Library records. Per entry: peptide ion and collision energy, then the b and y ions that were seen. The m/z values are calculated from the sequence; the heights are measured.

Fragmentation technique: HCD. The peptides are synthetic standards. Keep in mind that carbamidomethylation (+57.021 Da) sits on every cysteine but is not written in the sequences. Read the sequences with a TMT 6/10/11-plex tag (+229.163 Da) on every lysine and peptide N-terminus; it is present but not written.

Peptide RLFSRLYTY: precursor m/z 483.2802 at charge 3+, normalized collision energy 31
182.081 ... 100 <y1>; 193.639 ... 28 <b1^2>
283.129 ... 48 <y2>; 445.282 ... 20 <b5^2>
501.824 ... 12 <b6^2>; 583.356 ... 8 <b7^2>
633.880 ... 12 <b8^2>; 715.377 ... 4 <y5>
802.409 ... 16 <y6>; 949.478 ... 16 <y7>
1062.562 ... 16 <y8>

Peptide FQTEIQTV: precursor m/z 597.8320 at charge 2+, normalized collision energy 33
118.086 ... 6 <y1>; 219.134 ... 33 <y2>
347.193 ... 2 <y3>; 377.239 ... 5 <b1>
505.297 ... 10 <b2>; 606.345 ... 13 <b3>
735.387 ... 100 <b4>; 848.472 ... 58 <b5>
976.530 ... 32 <b6>

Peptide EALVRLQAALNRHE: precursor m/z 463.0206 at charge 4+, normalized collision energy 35
148.060 ... 20 <y1>; 278.135 ... 6 <y4^2>
285.119 ... 13 <y2>; 334.677 ... 11 <y5^2>
359.213 ... 10 <b1>; 370.196 ... 3 <y6^2>
399.755 ... 17 <b5^2>; 405.714 ... 1 <y7^2>
430.250 ... 36 <b2>; 441.220 ... 12 <y3>
456.297 ... 20 <b6^2>; 520.327 ... 91 <b7^2>
522.321 ... 37 <b12^3>; 526.286 ... 2 <y9^2>
543.334 ... 23 <b3>; 555.263 ... 78 <y4>
555.845 ... 100 <b8^2>; 568.007 ... 14 <b13^3>
591.364 ... 88 <b9^2>; 604.336 ... 3 <y10^2>
642.402 ... 5 <b4>; 647.906 ... 11 <b10^2>
653.871 ... 8 <y11^2>; 668.347 ... 47 <y5>
704.927 ... 8 <b11^2>; 710.413 ... 2 <y12^2>
739.385 ... 14 <y6>; 745.931 ... 10 <y13^2>
782.978 ... 9 <b12^2>; 810.422 ... 6 <y7>

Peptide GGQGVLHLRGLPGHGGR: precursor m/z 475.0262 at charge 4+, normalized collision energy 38
175.119 ... 39 <y1>; 213.614 ... 29 <y4^2>
232.140 ... 8 <y2>; 242.125 ... 4 <y5^2>
287.192 ... 6 <b1>; 289.162 ... 52 <y3>
290.651 ... 8 <y6^2>; 344.213 ... 23 <b2>
383.235 ... 2 <b9^3>; 386.220 ... 4 <y11^3>
426.221 ... 13 <y4>; 439.756 ... 8 <b7^2>
453.754 ... 5 <y9^2>; 472.272 ... 38 <b3>
483.242 ... 27 <y5>; 496.298 ... 3 <b8^2>
510.297 ... 18 <y10^2>; 529.293 ... 100 <b4>
574.349 ... 9 <b9^2>; 578.826 ... 25 <y11^2>
580.295 ... 32 <y6>; 602.859 ... 10 <b10^2>
628.362 ... 33 <b5>; 635.368 ... 20 <y12^2>
659.401 ... 6 <b11^2>; 684.902 ... 2 <y13^2>
693.379 ... 4 <y7>; 707.928 ... 3 <b12^2>
736.438 ... 6 <b13^2>; 741.446 ... 19 <b6>
750.401 ... 16 <y8>; 878.505 ... 2 <b7>
991.589 ... 2 <b8>